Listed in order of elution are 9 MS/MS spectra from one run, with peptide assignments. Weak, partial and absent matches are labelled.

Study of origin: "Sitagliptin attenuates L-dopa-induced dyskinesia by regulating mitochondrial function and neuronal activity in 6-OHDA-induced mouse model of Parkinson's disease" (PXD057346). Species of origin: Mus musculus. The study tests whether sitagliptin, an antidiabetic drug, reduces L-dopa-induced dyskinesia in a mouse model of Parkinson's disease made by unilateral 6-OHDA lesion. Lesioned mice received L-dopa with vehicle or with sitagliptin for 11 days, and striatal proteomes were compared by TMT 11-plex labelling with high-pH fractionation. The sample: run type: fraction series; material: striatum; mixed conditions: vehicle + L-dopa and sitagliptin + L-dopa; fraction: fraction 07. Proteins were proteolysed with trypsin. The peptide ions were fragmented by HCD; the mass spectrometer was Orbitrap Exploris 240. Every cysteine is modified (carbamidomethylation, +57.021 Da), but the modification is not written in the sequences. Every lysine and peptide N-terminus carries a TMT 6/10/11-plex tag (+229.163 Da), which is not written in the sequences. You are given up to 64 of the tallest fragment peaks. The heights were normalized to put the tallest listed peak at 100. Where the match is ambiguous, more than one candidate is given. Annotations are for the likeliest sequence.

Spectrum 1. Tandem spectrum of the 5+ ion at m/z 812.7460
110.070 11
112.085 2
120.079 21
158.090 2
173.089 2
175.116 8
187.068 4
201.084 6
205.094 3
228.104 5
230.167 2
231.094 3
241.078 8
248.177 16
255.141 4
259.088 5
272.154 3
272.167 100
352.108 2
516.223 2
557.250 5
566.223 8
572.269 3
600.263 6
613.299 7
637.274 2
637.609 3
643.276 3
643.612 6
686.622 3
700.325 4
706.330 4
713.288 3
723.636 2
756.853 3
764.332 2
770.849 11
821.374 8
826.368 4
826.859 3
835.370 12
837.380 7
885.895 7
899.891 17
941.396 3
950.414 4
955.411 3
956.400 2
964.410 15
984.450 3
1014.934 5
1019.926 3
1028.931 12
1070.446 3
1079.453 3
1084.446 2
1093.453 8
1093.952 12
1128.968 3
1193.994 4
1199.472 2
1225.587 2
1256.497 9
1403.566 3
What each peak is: 110.070 is immonium H | 112.085 is immonium R-NH3 | 120.079 is immonium F | 158.090 is y1-NH3 | 173.089 is internal-EA-CO | 175.116 is y1 | 187.068 is internal-GE | 201.084 is internal-EA | 205.094 is internal-FG | 230.167 is tag ion | 231.094 is internal-EE-CO | 241.078 is internal-EE-H2O | 255.141 is y2-NH3 | 259.088 is internal-EE | 272.167 is y2 | 557.250 is b13+++ | 572.269 is y5 | 600.263 is b14+++ | 613.299 is b9++ | 643.276 is b15+++ | 643.612 is b15+++ isotope | 700.325 is y6 | 706.330 is b11++ | 764.332 is y13++ | 770.849 is b12++ | 826.368 is b13-H2O++ | 826.859 is b13-NH3++ | 835.370 is b13++ | 837.380 is y7 | 899.891 is b14++ | 955.411 is b15-H2O++ | 964.410 is b15++ | 984.450 is y8 | 1019.926 is b16-H2O++ | 1028.931 is b16++ | 1084.446 is b17-H2O++ | 1093.453 is b17++ | 1093.952 is b17++ isotope | 1128.968 is b18++ | 1225.587 is b9
Interpretation: HSSVQGREN[+0.9840]GEEEEEEEAEFGEEDLFHQQGDPR - 0.95
Theoretical neutral mass: 4058.7477 Da; Source protein: Lamin-B2 (Lmnb2, P21619); Measured neutral mass: 4058.694 Da

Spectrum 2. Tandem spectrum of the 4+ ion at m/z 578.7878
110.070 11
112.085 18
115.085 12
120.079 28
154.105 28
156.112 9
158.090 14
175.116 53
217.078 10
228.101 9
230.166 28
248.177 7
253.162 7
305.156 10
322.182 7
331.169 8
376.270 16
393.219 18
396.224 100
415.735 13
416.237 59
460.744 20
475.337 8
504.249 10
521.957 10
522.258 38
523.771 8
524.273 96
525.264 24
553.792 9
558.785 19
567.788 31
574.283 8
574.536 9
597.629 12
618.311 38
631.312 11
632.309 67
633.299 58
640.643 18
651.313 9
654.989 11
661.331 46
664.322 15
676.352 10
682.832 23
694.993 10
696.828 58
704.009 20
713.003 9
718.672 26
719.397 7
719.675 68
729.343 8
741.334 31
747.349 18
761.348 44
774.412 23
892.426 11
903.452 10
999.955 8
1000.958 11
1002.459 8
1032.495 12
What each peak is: 112.085 is immonium R-NH3 | 120.079 is immonium F | 158.090 is y1-NH3 | 175.116 is y1 | 217.078 is internal-TD | 230.166 is tag ion | 305.156 is y2-NH3 | 322.182 is y2 | 331.169 is y5-NH3++ | 393.219 is y3 | 396.224 is y6++ | 416.237 is b3++ | 460.744 is y7++ | 504.249 is y4-H2O | 522.258 is y4 | 524.273 is b5++ | 525.264 is y8++ | 558.785 is b6-H2O++ | 567.788 is b6++ | 574.283 is prec-H2O++++ | 574.536 is prec-NH3++++ | 597.629 is b11+++ | 632.309 is b7++ | 633.299 is y10++ | 640.643 is b12+++ | 661.331 is y5-NH3 | 664.322 is b13+++ | 696.828 is b8++ | 741.334 is y12++ | 761.348 is b9++ | 774.412 is y6-NH3 | 903.452 is y7-NH3 | 1032.495 is y8-NH3
Interpretation: M[+15.9949]KD[-18.0106]TDSEEEIREAFR - 0.90
Theoretical neutral mass: 2311.1520 Da; Measured neutral mass: 2311.122 Da

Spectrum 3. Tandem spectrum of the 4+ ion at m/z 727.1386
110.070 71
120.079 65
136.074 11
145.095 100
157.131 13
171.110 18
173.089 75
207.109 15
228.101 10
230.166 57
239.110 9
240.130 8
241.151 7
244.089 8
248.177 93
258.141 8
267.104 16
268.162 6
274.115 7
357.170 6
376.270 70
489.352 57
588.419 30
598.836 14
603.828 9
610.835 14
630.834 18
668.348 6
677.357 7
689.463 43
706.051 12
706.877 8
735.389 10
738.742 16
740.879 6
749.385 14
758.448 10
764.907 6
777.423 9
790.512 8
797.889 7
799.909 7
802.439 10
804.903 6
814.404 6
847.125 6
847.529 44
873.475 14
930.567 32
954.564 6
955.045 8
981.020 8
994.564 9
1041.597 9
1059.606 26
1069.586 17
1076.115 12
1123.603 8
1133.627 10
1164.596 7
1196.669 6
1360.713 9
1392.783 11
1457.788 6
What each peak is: 110.070 is immonium H | 120.079 is immonium F | 230.166 is tag ion | 240.130 is internal-IGS-H2O | 244.089 is internal-N[+0.9840]GA | 258.141 is internal-IGS | 357.170 is internal-N[+0.9840]GAL | 376.270 is y1 | 489.352 is y2 | 588.419 is y3 | 598.836 is y9-CH4SO++ | 630.834 is y9++ | 689.463 is y4 | 790.512 is y5 | 847.529 is y6 | 930.567 is y7-CH4SO | 994.564 is y7 | 1059.606 is y8-CH4SO | 1123.603 is y8 | 1196.669 is y9-CH4SO | 1392.783 is y11-CH4SO
Interpretation: TAIGSFN[+0.9840]GALSTVPVHEM[+15.9949]GTTVIK - 0.90
Theoretical neutral mass: 2904.5672 Da; Measured neutral mass: 2904.525 Da

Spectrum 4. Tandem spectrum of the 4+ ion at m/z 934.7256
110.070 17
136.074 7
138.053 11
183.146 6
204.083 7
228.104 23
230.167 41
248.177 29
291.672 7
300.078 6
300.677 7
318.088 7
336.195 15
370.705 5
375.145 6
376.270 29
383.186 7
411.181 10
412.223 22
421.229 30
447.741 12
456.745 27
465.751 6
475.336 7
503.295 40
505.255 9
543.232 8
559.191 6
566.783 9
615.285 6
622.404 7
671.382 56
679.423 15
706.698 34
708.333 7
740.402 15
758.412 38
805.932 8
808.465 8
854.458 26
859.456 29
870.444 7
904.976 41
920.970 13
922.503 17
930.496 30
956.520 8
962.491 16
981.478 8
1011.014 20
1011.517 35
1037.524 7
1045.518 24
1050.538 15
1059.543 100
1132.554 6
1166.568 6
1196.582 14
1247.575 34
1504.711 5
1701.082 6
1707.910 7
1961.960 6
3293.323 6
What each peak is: 230.167 is tag ion | 300.078 is internal-N[+0.9840]SD-H2O | 318.088 is internal-N[+0.9840]SD | 375.145 is internal-STAN[+0.9840] | 376.270 is y1 | 411.181 is internal-PPDT | 475.336 is y2 | 503.295 is b3 | 543.232 is internal-PASTAN[+0.9840] | 622.404 is y3 | 671.382 is b5 | 679.423 is y4 | 706.698 is y15+++ | 740.402 is b6-H2O | 758.412 is b6 | 805.932 is y10++ | 808.465 is y5 | 854.458 is y11++ | 859.456 is b7 | 904.976 is y12++ | 922.503 is y6 | 930.496 is b8 | 962.491 is y13++ | 1011.014 is y14++ | 1011.517 is y14++ isotope | 1037.524 is y7 | 1045.518 is b9 | 1050.538 is y15-H2O++ | 1059.543 is y15++ | 1132.554 is b10 | 1166.568 is y8 | 1247.575 is b11 | 1504.711 is b14 | 1707.910 is y11
Interpretation: ATTPASTAN[+0.9840]SDVSAIPPDTPSKEDNEGFVK via the M+1 peak - 0.90
Theoretical neutral mass: 3733.9143 Da; Source protein: C-Jun-amino-terminal kinase-interacting protein 4 (Spag9, Q58A65); Measured neutral mass: 3734.873 Da (M+1 peak)

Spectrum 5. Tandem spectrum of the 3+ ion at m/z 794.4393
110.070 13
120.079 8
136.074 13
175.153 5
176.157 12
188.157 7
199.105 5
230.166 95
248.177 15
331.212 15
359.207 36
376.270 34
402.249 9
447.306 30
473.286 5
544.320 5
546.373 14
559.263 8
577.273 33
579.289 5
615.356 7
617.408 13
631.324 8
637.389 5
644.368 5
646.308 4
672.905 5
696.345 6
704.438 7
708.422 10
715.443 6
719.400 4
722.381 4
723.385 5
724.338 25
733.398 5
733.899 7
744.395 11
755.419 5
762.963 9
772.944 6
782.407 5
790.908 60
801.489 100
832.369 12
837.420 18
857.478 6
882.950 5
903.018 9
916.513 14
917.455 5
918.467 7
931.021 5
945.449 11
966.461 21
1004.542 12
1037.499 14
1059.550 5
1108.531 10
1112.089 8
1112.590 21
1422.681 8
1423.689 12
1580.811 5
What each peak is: 120.079 is immonium F | 230.166 is tag ion | 331.212 is a1 | 359.207 is b1 | 376.270 is y1 | 447.306 is y2 | 473.286 is internal-KD | 544.320 is internal-AKD | 546.373 is y3 | 559.263 is b2-H2O | 577.273 is b2 | 615.356 is internal-AAKD | 617.408 is y4 | 637.389 is y8++ | 672.905 is y9++ | 696.345 is a3 | 704.438 is y5 | 708.422 is y10++ | 724.338 is b3 | 733.398 is b8++ | 733.899 is b8++ isotope | 772.944 is y11++ | 790.908 is b9++ | 801.489 is y6 | 837.420 is b4 | 882.950 is b11++ | 903.018 is y13++ | 916.513 is y7 | 918.467 is b12++ | 966.461 is b5 | 1037.499 is b6 | 1108.531 is b7 | 1580.811 is b9
Interpretation: EW[+31.9898]FLEAAKDPSAVAK - 0.90
Theoretical neutral mass: 2380.3247 Da; Measured neutral mass: 2380.296 Da

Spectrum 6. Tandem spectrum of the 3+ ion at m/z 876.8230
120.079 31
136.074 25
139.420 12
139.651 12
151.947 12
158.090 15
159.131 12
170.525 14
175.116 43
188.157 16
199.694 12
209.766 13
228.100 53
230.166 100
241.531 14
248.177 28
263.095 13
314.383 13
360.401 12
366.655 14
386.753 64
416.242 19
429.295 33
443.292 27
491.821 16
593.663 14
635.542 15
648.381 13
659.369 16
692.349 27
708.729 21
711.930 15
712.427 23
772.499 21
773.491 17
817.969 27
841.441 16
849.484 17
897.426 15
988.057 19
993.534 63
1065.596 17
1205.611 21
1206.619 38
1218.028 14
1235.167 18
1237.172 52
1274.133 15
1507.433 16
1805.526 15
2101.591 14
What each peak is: 120.079 is immonium F | 136.074 is immonium Y | 158.090 is y1-NH3 | 175.116 is y1 | 230.166 is tag ion | 416.242 is b1 | 711.930 is b5++ | 712.427 is b5++ isotope | 773.491 is b2 | 817.969 is b7++ | 849.484 is y7 | 988.057 is b11++ | 993.534 is y9 | 1065.596 is b4 | 1205.611 is y11 | 1206.619 is y11 isotope
Interpretation: WKYEKPDGSPVFIAFR via the M+1 peak - 0.90
Theoretical neutral mass: 2626.4880 Da; Source protein: CD166 antigen (Alcam, Q61490); Measured neutral mass: 2627.447 Da (M+1 peak)

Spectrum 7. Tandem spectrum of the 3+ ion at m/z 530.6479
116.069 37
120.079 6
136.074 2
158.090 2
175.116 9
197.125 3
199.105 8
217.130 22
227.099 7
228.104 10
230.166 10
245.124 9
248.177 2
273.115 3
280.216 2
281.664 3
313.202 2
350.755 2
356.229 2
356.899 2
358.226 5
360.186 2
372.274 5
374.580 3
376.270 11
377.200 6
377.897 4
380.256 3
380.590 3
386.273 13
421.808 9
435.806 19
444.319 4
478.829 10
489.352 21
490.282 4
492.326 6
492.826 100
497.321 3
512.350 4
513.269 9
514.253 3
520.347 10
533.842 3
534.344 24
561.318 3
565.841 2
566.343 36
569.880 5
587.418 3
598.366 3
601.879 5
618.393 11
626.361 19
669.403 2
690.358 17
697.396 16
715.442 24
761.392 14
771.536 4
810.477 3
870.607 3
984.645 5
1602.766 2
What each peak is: 116.069 is y1 | 120.079 is immonium F | 230.166 is tag ion | 245.124 is y2-H2O | 350.755 is b2++ | 360.186 is y3 | 386.273 is b3++ | 435.806 is b4++ | 492.826 is b5++ | 566.343 is b6++ | 587.418 is b1 | 771.536 is b3 | 870.607 is b4 | 984.645 is b5
Interpretation: KLAVNM[+15.9949]VPFP - 0.99
Theoretical neutral mass: 1588.9417 Da; Measured neutral mass: 1588.922 Da

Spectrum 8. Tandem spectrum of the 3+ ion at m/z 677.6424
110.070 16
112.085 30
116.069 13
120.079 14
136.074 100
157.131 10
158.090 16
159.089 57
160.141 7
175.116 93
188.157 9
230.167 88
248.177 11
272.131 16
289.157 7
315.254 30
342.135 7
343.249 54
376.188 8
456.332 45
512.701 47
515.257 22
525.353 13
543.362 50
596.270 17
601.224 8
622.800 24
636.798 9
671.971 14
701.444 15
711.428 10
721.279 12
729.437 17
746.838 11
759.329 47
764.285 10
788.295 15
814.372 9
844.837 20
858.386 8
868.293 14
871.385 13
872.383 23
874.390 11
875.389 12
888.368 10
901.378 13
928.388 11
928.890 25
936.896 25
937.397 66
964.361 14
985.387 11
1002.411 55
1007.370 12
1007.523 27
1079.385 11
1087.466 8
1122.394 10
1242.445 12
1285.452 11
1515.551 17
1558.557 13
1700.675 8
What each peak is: 112.085 is immonium R-NH3 | 136.074 is immonium Y | 158.090 is y1-NH3 | 159.089 is immonium W | 175.116 is y1 | 230.167 is tag ion | 272.131 is y2-NH3 | 289.157 is y2 | 315.254 is a1 | 343.249 is b1 | 376.188 is y3 | 456.332 is b2 | 525.353 is b3-H2O | 543.362 is b3 | 596.270 is y5 | 671.971 is prec-NH3+++ | 701.444 is a4 | 711.428 is b4-H2O | 729.437 is b4 | 759.329 is y6 | 788.295 is y12++ | 844.837 is y13++ | 888.368 is y7 | 985.387 is y8-NH3 | 1002.411 is y8 | 1122.394 is y9-NH3 | 1285.452 is y10-NH3 | 1558.557 is y12-NH3
Interpretation: LISWYDNEYGYSNR + a sodium ion in place of a proton (+21.982 Da) (site open) - 0.90
Measured neutral mass: 2029.905 Da

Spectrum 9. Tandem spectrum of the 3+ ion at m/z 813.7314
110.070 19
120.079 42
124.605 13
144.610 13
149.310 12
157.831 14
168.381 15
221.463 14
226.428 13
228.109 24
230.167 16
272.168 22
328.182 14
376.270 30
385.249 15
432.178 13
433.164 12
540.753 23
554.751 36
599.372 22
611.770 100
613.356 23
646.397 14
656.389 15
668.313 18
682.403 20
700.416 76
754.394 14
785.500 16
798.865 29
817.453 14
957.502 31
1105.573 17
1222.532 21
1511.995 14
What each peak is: 120.079 is immonium F | 230.167 is tag ion | 272.168 is y2 | 328.182 is internal-VVE | 385.249 is y3 | 554.751 is b7++ | 611.770 is b8++ | 613.356 is y5 | 668.313 is b9++ | 798.865 is b11++ | 957.502 is y8 | 1222.532 is b8
Interpretation: ARN[+0.9840]DEYENLFNMVVEIPR - 0.75; alternatively ARNDEYEN[+0.9840]LFNMVVEIPR - 0.10
Positional isomers that this scan does not fully resolve.
Measured neutral mass: 2438.172 Da